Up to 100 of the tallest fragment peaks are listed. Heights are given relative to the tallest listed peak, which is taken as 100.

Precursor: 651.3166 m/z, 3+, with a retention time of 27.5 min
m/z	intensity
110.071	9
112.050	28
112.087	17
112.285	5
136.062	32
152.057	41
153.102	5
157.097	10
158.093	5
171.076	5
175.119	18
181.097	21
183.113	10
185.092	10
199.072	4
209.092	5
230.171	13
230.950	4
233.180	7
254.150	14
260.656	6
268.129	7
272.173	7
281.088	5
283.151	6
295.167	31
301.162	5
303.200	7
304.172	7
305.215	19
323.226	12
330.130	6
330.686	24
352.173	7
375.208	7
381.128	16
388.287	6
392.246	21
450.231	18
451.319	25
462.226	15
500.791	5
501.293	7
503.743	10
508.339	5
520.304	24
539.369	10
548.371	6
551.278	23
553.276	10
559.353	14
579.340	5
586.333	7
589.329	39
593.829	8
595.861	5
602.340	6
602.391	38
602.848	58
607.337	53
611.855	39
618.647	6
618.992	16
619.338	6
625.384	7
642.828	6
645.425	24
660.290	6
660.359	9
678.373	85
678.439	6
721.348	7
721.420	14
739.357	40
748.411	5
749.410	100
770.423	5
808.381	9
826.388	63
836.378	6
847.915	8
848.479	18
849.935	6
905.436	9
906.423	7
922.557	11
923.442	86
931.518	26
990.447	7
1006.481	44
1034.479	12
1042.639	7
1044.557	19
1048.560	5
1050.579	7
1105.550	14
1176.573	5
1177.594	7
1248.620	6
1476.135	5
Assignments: 175.119 = y1 +R, 450.231 = y4 +SST, 551.278 = y5 +T, 739.357 = y7 +ST, 826.388 = y8 +S, 923.442 = y9 +P, 462.226 = y9^2, 392.246 = b1 +[+304.2071]-S, 520.304 = b2 +Q, 607.337 = b3 +S, 678.373 = b4 +A, 749.410 = b5 +A, 848.479 = b6 +V, 158.093 = y1-NH3, 721.348 = y7-H2O, 808.381 = y8-H2O, 905.436 = y9-H2O, 906.423 = y9-NH3, 1006.481 = y10-H3PO4, 503.743 = y10-H3PO4^2, 1105.550 = y11-H3PO4, 553.276 = y11-H3PO4^2, 589.329 = b3-H2O, 660.359 = b4-H2O, 931.518 = b7-H3PO4, 579.340 = a3, 721.420 = a5, 157.097 = PS-CO internal, 185.092 = PS internal, 281.088 = VT[+79.9663] internal, 112.087 = R-NH3 immonium, 305.215 = whole tag
Possible sequences:
#1 [+304.2071]-SQSAAVT[+79.9663]PSSTTSSTR (very strong)
Mods: a TMTpro tag on the N-terminus and phosphorylation on T7; Formula: C69[13C]7H132N21[15N]2O34P; Matched intensity: 51%; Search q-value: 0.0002; Source protein: Proteasomal ubiquitin receptor ADRM1 (ADRM1, Q16186); Location: 211-226; Species: Homo sapiens; Order taken from the database: S10-T11, S13-T15

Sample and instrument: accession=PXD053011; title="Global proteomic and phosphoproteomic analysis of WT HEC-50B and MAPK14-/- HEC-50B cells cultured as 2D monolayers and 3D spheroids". The origin of the sample is Homo sapiens. Experimental condition: strain: HEC-50B; material: cells; time: 12 days culture; extract: phosphopeptides (Fe-NTA enrichment); mixed conditions: wild type and MAPK14 knockout, 2D monolayer and 3D spheroid; fraction: 1. For digestion, trypsin was used. Instrument: Orbitrap Exploris 480; fragmentation: HCD.